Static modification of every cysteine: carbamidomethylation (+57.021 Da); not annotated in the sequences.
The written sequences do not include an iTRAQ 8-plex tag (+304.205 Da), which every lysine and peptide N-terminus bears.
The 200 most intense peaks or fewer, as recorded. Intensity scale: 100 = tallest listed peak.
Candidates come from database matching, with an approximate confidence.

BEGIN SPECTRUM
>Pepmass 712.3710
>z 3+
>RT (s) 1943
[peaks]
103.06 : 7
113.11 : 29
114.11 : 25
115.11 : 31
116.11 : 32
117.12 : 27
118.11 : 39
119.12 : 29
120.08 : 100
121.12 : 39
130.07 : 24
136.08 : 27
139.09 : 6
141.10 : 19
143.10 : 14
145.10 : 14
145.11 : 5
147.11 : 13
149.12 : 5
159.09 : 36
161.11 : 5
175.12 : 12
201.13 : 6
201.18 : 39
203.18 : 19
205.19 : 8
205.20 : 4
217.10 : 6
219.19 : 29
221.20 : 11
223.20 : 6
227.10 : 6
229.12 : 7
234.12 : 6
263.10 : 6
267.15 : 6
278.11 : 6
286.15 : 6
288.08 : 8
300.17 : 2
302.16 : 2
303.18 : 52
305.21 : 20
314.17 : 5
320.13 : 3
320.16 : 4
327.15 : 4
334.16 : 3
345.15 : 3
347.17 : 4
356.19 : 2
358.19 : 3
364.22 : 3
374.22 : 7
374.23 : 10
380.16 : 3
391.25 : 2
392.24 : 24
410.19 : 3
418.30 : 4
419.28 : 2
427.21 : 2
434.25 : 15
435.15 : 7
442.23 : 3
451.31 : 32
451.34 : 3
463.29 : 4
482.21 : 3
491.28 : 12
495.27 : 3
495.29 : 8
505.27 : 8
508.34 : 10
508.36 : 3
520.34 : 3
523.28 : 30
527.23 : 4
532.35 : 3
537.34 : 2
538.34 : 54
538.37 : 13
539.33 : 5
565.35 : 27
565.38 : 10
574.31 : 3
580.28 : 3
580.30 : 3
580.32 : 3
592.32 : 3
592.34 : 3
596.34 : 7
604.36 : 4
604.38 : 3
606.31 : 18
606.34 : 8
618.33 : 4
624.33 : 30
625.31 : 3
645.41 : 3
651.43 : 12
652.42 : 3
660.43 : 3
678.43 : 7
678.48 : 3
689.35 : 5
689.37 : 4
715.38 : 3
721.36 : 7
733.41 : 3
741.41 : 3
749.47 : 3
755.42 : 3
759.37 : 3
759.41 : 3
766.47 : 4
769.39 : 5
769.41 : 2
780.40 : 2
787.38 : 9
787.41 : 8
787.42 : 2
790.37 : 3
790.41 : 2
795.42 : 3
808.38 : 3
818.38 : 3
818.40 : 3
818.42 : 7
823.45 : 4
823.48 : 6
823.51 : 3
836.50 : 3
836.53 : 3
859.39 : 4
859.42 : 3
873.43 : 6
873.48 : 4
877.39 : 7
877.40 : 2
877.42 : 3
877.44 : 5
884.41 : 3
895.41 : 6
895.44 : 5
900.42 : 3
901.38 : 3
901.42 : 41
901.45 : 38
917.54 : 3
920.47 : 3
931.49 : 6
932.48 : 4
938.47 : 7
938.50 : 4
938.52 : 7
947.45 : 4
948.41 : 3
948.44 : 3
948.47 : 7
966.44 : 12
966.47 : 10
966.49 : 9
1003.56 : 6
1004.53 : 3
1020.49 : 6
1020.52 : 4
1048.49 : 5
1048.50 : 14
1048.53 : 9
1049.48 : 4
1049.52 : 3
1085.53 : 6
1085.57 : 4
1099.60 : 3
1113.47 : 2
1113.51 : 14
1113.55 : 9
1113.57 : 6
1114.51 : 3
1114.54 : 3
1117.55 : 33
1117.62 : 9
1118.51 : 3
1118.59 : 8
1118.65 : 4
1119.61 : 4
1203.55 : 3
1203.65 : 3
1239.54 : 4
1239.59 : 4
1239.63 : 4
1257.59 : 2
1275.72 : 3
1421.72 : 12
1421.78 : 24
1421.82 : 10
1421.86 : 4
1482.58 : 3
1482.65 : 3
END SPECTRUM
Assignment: EGTESSAFWSALGGK (0.90)
Elemental formula: C81[13C]14H147N23[15N]2O30
Calculated mass: 2134.1156 Da
Mass error: -11.4 ppm
Explained intensity: 26%
Backbone bonds with an ion: 14 of 14
Source protein: HP domain-containing protein (Ahy_A03g015563, A0A445E0T2)
Residues: 594-608
Protein's organism: Arachis hypogaea
Annotated peaks: tag reporter = 118.11; tag reporter = 121.12; imm W = 159.09; tag reporter = 116.11; y1 = 451.31; tag reporter = 115.11; tag reporter = 113.11; tag reporter = 119.12; y3 = 565.35; tag reporter = 117.12; tag reporter = 114.11; tag ion = 305.21; b1 = 434.25; b2 = 491.28; b7 = 966.47; y2 = 508.34; b8 = 1113.55; y4 = 678.43; b7-H2O = 948.47; b4 = 721.36; a8 = 1085.53; b6 = 895.44; b6-H2O = 877.44; a2 = 463.29; y6 = 836.50; b5 = 808.38; b3-H2O = 574.31; b3 = 592.32; y4-H2O = 660.43; b5-H2O = 790.37; y5 = 749.47; a5 = 780.40

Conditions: The biological source of the sample is Arachis hypogaea. Recorded for this sample: run type: fraction series; material: shell; extract: high-pH reversed-phase peptide fraction; itraq channels: mixed treatment conditions. Proteins were cut into peptides with trypsin. The mass spectrometer used for acquisition was TripleTOF 5600.